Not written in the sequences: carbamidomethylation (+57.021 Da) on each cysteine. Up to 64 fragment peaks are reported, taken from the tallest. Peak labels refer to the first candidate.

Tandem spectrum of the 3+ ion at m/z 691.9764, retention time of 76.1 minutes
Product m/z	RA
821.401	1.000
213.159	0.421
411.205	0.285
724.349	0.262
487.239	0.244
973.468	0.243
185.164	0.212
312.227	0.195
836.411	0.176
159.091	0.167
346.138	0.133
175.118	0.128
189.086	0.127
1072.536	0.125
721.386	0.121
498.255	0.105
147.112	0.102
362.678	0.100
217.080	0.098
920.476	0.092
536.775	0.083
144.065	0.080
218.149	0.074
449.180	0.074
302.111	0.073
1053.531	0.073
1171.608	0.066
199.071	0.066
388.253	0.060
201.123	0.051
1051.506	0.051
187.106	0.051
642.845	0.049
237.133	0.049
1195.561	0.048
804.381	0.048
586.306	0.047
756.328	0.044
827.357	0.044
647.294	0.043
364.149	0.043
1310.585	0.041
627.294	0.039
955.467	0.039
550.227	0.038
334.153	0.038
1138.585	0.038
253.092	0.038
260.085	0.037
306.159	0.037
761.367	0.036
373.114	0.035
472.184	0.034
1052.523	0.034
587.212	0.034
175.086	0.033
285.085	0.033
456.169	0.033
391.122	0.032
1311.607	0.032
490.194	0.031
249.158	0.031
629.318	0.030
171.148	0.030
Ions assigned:
y1	175.118
y3	498.255
y4	627.294
y5	724.349
y5 2+	362.678
y6	821.401
y6 2+	411.205
y7	920.476
y8	1051.506
y10	1195.561
y11	1310.585
b2	217.080
b3	364.149
b4	550.227
y6-NH3	804.381
b2-H2O	199.071
b3-H2O	346.138
a2	189.086
int. DGS	260.085
int. WD	302.111
int. FW-CO	306.159
int. FW	334.153
int. FWD	449.180
int. PPEWH	647.294
imm(W)	159.091
Possible sequences:
1. DTFWDVDGSMVPPEWHR: secure
Elemental formula: C94H128N24O28S | Monoisotopic mass: 2072.9051 Da | Backbone bonds with an ion: 12 of 16 | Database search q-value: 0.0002 | Neutral mass: 2072.907 Da
Probably co-isolated: VLVVHDGFEGLAK (2+, m/z 692.38): y1 147.112, b2 213.159, y2 218.149, b3 312.227, y4 388.253, y7 721.386, y8 836.411, y9 973.468, b10 1053.531, y10 1072.536, y11 1171.608

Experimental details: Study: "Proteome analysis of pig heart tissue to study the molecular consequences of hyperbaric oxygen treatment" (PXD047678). The sample was prepared from Sus scrofa domesticus. The study asks whether oxygen availability controls OXPHOS enzyme assembly and activity in subsarcolemmal and interfibrillar cardiac mitochondria. Piglets were ventilated under normobaric (control) or hyperbaric hyperoxic (HBO) conditions for 240 min. This dataset is a full tissue proteome of heart tissue, split into a Triton-insoluble myofilament pellet and a soluble supernatant, used to check for general tissue remodeling. Experimental condition: material: heart tissue (left ventricle); treatment: control (normobaric ventilation); extract: Triton X-100 insoluble pellet (myofilaments). Cleavage enzyme: trypsin. The mass spectrometer used was Q Exactive, with HCD as the fragmentation method.